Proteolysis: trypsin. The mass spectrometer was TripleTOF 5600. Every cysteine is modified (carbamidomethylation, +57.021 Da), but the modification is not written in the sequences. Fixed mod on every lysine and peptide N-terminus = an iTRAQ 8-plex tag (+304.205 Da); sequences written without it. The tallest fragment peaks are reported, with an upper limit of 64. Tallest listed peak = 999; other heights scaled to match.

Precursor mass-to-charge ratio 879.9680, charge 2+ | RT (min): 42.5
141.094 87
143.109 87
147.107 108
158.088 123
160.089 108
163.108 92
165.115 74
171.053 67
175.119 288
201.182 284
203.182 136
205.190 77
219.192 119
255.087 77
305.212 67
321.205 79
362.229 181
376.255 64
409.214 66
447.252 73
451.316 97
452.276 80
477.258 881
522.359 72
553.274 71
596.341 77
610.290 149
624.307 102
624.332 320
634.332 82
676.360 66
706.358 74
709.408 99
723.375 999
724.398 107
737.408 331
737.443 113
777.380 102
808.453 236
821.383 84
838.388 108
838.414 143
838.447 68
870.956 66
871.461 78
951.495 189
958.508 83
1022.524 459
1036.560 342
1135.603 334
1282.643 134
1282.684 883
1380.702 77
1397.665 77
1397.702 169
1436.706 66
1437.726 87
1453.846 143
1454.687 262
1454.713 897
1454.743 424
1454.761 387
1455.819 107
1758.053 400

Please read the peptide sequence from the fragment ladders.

Precursor: m/z 879.9680; charge: 2+; neutral mass: 1757.921 Da.

Here is the y series, read from the C-terminus and starting from water plus a proton (19.018):
y1 175.119: +156.101 = R
y3 409.214: +234.095 = a gap consistent with A + Y, or F + S, or H + P
y5 553.274: +144.060 = a gap consistent with G + S
y6 610.290: +57.016 = G
y7 723.375: +113.085 = L/I
y8 838.414: +115.039 = D
y9 951.495: +113.081 = L/I
y10 1022.524: +71.029 = A
y11 1135.603: +113.079 = L/I
y12 1282.684: +147.081 = F
y13 1397.702: +115.018 = D
From the last y ion up to MH+: 361.23 = G with the terminal +304.21

Beginning at a proton (1.007), read the b ions from the N-terminus:
b1 362.229: +361.222 = G with the terminal +304.21
b2 477.258: +115.029 = D
b3 624.332: +147.074 = F
b4 737.408: +113.076 = L/I
b5 808.453: +71.045 = A
b7 1036.560: +228.107 = a gap consistent with D + L/I, or E + V, or M + P

The steps fix GDFLALDLG[144.060][234.095]R, where a mass stands for residues that they leave open. L is written for L/I.

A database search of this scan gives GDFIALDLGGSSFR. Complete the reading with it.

- GS: calculated 144.053, observed 144.060
- SF: calculated 234.100, observed 234.095
The whole peptide comes to 1757.926 Da, against 1757.921 measured.

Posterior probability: 99%
Identified fragments:
175.119  y1
409.214  y3
553.274  y5
610.290  y6
723.375  y7
838.414  y8
951.495  y9
1022.524  y10
1135.603  y11
1282.684  y12
1397.702  y13
362.229  b1
477.258  b2
624.332  b3
737.408  b4
808.453  b5
1036.560  b7
1437.726  b12
706.358  y7-NH3
821.383  y8-NH3
1380.702  y13-NH3
596.341  a3
870.956  precursor-H2O++
871.461  precursor-NH3++
305.212  whole tag